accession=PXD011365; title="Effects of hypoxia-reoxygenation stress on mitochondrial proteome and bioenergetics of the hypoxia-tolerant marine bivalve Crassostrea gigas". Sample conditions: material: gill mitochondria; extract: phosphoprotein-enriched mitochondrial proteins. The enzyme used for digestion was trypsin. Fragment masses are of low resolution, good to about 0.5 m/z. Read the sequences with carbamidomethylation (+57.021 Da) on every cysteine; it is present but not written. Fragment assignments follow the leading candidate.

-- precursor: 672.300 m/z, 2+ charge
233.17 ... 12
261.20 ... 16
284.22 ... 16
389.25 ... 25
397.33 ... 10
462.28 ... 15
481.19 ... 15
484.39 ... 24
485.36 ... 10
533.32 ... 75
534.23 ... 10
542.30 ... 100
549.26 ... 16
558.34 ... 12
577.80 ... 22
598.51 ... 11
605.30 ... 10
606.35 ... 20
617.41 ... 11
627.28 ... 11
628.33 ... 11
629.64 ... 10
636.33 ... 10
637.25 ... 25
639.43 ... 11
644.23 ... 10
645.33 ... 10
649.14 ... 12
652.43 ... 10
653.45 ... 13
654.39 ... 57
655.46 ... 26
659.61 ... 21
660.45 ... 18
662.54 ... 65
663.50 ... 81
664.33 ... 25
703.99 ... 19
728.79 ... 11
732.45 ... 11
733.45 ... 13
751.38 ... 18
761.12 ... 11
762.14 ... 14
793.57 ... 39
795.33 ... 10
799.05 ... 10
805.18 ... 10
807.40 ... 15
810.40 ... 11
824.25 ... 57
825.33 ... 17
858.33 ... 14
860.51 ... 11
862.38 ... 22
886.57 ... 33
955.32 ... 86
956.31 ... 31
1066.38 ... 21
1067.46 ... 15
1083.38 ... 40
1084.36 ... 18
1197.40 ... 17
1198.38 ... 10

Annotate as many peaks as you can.
462.28	y4
549.26	y5
824.25	y7
955.32	y8
1083.38	y9
542.30	y9²⁺
261.20	b2
389.25	b3
795.33	b6
1197.40	b10
1066.38	y9-NH3
533.32	y9-H2O²⁺
233.17	a2
663.50	parent-H2O²⁺
825.33	y7+i
956.31	y8+i
1067.46	y9-NH3+i
1084.36	y9+i
1198.38	b10+i

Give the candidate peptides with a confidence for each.
- FLQMCDSSEVK (very high, 99%)

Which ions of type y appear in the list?
y4, y5, y7, y8 and y9.

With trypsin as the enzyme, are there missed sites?
No missed sites.